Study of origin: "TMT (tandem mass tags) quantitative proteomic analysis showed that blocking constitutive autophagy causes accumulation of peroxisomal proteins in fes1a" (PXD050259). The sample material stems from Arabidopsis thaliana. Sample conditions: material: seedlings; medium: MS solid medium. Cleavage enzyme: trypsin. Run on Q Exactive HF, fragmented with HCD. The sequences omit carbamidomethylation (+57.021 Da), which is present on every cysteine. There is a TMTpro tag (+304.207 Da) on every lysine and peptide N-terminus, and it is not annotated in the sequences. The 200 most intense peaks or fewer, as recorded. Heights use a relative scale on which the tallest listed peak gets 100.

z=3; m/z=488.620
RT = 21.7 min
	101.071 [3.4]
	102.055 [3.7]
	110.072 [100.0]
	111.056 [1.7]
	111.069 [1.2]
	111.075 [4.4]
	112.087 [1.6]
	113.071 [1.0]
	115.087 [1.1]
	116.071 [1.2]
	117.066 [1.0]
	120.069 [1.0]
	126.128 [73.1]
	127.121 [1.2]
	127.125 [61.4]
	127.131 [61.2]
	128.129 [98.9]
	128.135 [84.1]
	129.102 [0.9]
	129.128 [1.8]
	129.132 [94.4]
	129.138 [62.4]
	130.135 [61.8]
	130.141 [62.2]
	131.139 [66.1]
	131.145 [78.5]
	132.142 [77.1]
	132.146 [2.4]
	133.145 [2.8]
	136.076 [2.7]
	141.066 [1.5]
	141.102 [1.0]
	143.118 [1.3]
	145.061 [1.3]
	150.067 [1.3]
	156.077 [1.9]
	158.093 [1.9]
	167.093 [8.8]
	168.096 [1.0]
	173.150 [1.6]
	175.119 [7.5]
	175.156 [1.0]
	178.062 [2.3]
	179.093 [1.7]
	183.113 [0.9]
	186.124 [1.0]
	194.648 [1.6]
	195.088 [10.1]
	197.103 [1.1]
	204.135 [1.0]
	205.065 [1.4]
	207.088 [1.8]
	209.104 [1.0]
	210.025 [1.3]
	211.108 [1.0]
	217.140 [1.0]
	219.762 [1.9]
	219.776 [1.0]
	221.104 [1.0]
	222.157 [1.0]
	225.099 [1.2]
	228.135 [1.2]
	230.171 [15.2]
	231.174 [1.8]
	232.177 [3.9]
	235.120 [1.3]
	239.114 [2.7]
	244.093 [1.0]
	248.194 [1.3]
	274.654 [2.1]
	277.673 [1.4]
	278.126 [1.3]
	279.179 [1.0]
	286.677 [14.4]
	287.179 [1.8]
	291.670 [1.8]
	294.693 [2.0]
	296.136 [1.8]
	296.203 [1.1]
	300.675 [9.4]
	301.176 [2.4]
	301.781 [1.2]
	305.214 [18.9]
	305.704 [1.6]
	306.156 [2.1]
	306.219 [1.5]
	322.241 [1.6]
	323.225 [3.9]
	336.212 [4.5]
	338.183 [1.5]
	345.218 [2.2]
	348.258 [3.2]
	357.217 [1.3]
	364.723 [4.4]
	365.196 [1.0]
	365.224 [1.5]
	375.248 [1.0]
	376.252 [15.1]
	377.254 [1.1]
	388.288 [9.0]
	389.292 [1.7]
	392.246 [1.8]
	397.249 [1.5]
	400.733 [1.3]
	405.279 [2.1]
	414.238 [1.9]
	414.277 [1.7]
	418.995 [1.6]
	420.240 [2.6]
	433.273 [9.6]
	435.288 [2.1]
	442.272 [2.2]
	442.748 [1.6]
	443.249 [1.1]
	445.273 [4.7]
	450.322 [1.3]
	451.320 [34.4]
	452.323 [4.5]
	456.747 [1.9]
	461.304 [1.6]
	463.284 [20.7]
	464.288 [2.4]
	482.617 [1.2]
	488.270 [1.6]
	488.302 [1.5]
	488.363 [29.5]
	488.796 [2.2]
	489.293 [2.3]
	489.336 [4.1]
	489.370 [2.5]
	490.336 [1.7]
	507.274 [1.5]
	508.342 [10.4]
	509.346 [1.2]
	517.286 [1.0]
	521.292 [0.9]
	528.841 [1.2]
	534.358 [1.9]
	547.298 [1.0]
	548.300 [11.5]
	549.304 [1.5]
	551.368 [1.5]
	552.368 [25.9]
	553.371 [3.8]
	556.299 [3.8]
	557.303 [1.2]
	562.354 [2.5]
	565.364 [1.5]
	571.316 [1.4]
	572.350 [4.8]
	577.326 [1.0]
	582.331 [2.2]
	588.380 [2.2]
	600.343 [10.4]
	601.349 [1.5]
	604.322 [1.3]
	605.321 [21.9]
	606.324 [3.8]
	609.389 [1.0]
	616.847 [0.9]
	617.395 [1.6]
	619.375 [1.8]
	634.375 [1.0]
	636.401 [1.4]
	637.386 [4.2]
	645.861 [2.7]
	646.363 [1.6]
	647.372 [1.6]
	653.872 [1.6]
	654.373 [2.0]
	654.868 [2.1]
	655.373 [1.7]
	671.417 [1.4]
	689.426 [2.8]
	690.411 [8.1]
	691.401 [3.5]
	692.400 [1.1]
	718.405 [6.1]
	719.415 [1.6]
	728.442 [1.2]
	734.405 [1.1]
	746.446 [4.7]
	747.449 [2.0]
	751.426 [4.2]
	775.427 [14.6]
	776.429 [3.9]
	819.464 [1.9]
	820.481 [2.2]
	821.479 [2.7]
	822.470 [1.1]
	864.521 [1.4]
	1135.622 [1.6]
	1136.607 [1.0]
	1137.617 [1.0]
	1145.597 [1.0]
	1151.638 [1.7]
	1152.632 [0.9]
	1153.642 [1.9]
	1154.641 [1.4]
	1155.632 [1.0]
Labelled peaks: 101.071 Q immonium, 110.072 H immonium, 111.075 H immonium M+1, 126.128 reporter ion, 127.121 reporter ion, 127.125 reporter ion, 127.131 reporter ion, 128.129 reporter ion, 128.135 reporter ion, 129.128 reporter ion, 129.132 reporter ion, 129.138 reporter ion, 130.135 reporter ion, 130.141 reporter ion, 131.139 reporter ion, 131.145 reporter ion, 132.142 reporter ion, 132.146 reporter ion, 133.145 reporter ion, 167.093 internal GH-CO, 168.096 internal GH-CO M+1, 195.088 internal GH, 221.104 internal HT-H2O, 228.135 internal GIG, 239.114 internal HT, 278.126 internal GHT-H2O, 296.136 internal GHT, 305.214 tag ion, 306.219 tag ion M+1, 336.212 y3-H2O++, 345.218 y3++, 364.723 y4-H2O++, 365.196 internal GIGH, 365.224 y4-H2O++ M+1, 405.279 a1, 433.273 b1, 451.320 y1, 452.323 y1 M+1, 456.747 b6++, 482.617 p-H2O+++, 507.274 b7++, 534.358 y2-H2O, 548.300 b2, 549.304 b2 M+1, 552.368 y2, 553.371 y2 M+1, 577.326 a3, 605.321 b3, 606.324 b3 M+1, 671.417 y3-H2O, 689.426 y3, 690.411 a4, 718.405 b4, 728.442 y4-H2O, 746.446 y4, 747.449 y4 M+1, 775.427 b5, 776.429 b5 M+1
Ranking:
#1 QDGIGHTK	0.99
Molecular formula: C51[13C]14H108N14[15N]4O19; Calculated mass: 1462.8389 Da; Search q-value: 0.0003